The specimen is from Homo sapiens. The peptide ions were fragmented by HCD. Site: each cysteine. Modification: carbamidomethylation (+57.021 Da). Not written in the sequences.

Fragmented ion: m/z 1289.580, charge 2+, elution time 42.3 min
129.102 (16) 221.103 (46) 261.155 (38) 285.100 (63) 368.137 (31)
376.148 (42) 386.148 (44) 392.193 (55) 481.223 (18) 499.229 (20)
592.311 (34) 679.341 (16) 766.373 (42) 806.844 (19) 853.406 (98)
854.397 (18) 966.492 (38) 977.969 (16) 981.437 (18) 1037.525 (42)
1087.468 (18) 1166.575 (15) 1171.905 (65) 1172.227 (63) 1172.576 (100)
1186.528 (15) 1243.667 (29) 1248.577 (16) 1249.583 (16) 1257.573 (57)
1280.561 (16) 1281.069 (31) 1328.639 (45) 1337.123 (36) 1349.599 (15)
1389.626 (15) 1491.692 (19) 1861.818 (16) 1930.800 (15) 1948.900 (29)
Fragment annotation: 261.155 (y2); 392.193 (y3); 592.311 (y5); 679.341 (y6); 766.373 (y7); 853.406 (y8); 966.492 (y9); 1037.525 (y10); 1328.639 (y12); 1491.692 (y13); 1948.900 (y17); 285.100 (b2); 386.148 (b3); 499.229 (b4); 1087.468 (b9); 806.844 (b13 2+); 129.102 (y1-H2O); 221.103 (b2-CH4SO); 368.137 (b3-H2O); 481.223 (b4-H2O); 1186.528 (b10-CH4SO); 1281.069 (p-NH3 2+)
Matches: {"M(+15.99)HTLMSNQQYYQALSSSSIMNK": "90%"}
Mods: oxidation on M1
Monoisotopic mass: 2577.1662 Da
Explained intensity: 58%
Bonds covered: 14 of 21
Source protein: Tropomodulin-1 (TMOD1, P28289)
Order not shown by the fragments: M1-H2, S6-Q9, Y11-Q12, S18-I19, N21-K22